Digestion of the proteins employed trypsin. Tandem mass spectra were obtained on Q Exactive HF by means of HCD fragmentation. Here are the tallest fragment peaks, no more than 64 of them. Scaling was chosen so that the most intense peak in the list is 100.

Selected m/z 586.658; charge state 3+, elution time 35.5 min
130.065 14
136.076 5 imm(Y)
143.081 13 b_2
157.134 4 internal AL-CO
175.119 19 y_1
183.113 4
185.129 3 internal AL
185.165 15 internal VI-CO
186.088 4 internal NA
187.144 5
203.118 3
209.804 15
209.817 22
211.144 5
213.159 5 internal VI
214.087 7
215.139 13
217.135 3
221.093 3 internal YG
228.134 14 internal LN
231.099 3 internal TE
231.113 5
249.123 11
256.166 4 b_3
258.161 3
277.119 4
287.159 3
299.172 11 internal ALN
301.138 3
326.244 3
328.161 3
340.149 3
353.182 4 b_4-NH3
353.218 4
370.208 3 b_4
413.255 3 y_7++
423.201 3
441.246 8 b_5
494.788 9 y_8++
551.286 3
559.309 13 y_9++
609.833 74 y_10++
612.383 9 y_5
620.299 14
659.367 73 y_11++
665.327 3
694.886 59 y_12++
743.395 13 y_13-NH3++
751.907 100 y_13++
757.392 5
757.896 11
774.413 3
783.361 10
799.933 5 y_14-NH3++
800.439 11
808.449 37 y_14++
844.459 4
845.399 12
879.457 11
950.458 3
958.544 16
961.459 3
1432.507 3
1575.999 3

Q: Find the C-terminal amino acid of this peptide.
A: It is arginine (R).

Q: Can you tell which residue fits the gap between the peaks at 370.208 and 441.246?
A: The step is 71.038; alanine (A) has residue mass 71.037 and matches it.

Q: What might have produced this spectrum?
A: AALNAVTEYGRPQVIR
Conf.: almost certain, 99%

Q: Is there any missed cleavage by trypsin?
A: No missed cleavages.